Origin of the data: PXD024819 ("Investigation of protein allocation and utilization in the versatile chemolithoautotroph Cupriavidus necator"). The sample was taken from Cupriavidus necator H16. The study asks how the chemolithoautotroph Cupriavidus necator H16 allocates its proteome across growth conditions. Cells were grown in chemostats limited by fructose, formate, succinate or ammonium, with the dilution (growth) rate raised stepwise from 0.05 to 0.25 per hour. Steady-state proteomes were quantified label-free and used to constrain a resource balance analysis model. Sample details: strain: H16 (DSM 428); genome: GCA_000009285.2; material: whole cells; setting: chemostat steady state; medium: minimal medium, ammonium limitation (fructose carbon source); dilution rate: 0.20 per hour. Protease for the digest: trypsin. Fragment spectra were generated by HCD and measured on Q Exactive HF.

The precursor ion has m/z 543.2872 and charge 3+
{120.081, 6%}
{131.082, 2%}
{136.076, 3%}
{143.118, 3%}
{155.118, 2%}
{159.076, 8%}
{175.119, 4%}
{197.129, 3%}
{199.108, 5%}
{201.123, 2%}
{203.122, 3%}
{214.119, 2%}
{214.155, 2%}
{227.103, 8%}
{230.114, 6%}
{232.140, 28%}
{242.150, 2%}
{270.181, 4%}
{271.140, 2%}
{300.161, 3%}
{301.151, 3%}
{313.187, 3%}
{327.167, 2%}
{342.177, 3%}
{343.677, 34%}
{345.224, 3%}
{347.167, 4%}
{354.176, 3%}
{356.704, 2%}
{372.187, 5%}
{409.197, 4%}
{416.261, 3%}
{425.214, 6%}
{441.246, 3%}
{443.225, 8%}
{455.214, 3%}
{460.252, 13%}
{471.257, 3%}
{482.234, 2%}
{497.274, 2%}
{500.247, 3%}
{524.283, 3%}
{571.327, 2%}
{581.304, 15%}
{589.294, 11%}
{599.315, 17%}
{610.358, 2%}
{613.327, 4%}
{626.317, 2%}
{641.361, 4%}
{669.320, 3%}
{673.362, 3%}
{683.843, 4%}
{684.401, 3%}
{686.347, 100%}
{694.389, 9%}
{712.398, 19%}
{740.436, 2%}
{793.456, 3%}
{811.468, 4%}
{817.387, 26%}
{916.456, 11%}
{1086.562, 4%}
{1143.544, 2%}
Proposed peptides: {"TGAAAAVGLVMPELDGR": "very strong, 99%"}
PTMs: none
Intensity explained: 83%
Bonds covered: 15 of 16
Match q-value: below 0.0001
Precursor neutral mass: 1626.840 Da
Peaks accounted for:
{120.081, 6%} (?)
{131.082, 2%} (a(2))
{136.076, 3%} (?)
{143.118, 3%} (?)
{155.118, 2%} (?)
{159.076, 8%} (b(2))
{175.119, 4%} (y(1))
{197.129, 3%} (?)
{199.108, 5%} (int PE-CO)
{201.123, 2%} (?)
{203.122, 3%} (?)
{214.119, 2%} (int AAA)
{214.155, 2%} (?)
{227.103, 8%} (int PE)
{230.114, 6%} (b(3))
{232.140, 28%} (y(2))
{242.150, 2%} (int AAV)
{270.181, 4%} (int VGL)
{271.140, 2%} (int GAAA)
{300.161, 3%} (?)
{301.151, 3%} (b(4))
{313.187, 3%} (int AAAV)
{327.167, 2%} (?)
{342.177, 3%} (?)
{343.677, 34%} (y(6)++)
{345.224, 3%} (?)
{347.167, 4%} (y(3))
{354.176, 3%} (b(5)-H2O)
{356.704, 2%} (?)
{372.187, 5%} (b(5))
{409.197, 4%} (y(7)++)
{416.261, 3%} (?)
{425.214, 6%} (b(6)-H2O)
{441.246, 3%} (?)
{443.225, 8%} (b(6))
{455.214, 3%} (int PELD)
{460.252, 13%} (y(4))
{471.257, 3%} (?)
{482.234, 2%} (?)
{497.274, 2%} (?)
{500.247, 3%} (?)
{524.283, 3%} (b(7)-H2O)
{571.327, 2%} (?)
{581.304, 15%} (b(8)-H2O)
{589.294, 11%} (y(5))
{599.315, 17%} (b(8))
{610.358, 2%} (?)
{613.327, 4%} (?)
{626.317, 2%} (?)
{641.361, 4%} (?)
{669.320, 3%} (y(6)-NH3)
{673.362, 3%} (?)
{683.843, 4%} (?)
{684.401, 3%} (a(9))
{686.347, 100%} (y(6))
{694.389, 9%} (b(9)-H2O)
{712.398, 19%} (b(9))
{740.436, 2%} (?)
{793.456, 3%} (b(10)-H2O)
{811.468, 4%} (b(10))
{817.387, 26%} (y(7))
{916.456, 11%} (y(8))
{1086.562, 4%} (y(10))
{1143.544, 2%} (?)